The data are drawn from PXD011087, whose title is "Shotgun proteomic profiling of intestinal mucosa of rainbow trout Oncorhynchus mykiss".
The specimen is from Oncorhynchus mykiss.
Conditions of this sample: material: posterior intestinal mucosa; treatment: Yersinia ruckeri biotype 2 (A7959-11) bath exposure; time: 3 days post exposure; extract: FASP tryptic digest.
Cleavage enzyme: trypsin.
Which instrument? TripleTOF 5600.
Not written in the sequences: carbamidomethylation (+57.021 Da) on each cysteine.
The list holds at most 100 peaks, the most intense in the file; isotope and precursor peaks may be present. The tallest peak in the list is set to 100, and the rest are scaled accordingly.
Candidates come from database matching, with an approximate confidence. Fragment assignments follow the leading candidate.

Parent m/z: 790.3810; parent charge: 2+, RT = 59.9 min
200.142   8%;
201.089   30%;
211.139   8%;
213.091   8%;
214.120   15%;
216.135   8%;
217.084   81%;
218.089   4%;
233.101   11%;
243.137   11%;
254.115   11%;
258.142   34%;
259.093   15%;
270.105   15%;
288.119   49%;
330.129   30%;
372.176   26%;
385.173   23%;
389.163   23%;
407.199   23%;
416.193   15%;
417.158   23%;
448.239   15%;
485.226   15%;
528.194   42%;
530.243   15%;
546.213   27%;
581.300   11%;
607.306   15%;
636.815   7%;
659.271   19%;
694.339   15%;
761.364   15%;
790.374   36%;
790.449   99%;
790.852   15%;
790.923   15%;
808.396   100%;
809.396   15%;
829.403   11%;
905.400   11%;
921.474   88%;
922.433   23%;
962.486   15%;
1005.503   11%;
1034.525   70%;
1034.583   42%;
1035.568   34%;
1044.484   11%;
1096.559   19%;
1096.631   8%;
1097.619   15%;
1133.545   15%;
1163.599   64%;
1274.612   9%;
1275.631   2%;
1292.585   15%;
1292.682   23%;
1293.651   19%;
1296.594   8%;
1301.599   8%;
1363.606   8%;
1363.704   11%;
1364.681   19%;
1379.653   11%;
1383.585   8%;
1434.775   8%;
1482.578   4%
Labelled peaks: 407.199 -> y3 +MEK, 607.306 -> y5 +SL, 694.339 -> y6 +S, 808.396 -> y7 +N, 921.474 -> y8 +L, 1163.599 -> y10 +EI, 1363.704 -> y12 +AE, 217.084 -> b2 +SE, 288.119 -> b3 +A, 417.158 -> b4 +E, 546.213 -> b5 +E, 258.142 -> y2-H2O, 1274.612 -> y11-H2O, 1275.631 -> y11-NH3, 270.105 -> b3-H2O, 528.194 -> b5-H2O, 201.089 -> int(EA), 259.093 -> int(EE), 330.129 -> int(EAE), 372.176 -> int(EEI), 218.089 -> b2 M+1, 809.396 -> y7 M+1
Sequence: SEAEEILNSSLMEK
Confidence: very high
Elemental formula: C65H110N16O27S; Explained intensity: 47%; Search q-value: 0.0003; From protein: MICOS complex subunit MIC60 (immt, A0A8C7UPV4); Location: 511-524; Taxon: Oncorhynchus mykiss; Observed mass: 1578.747 Da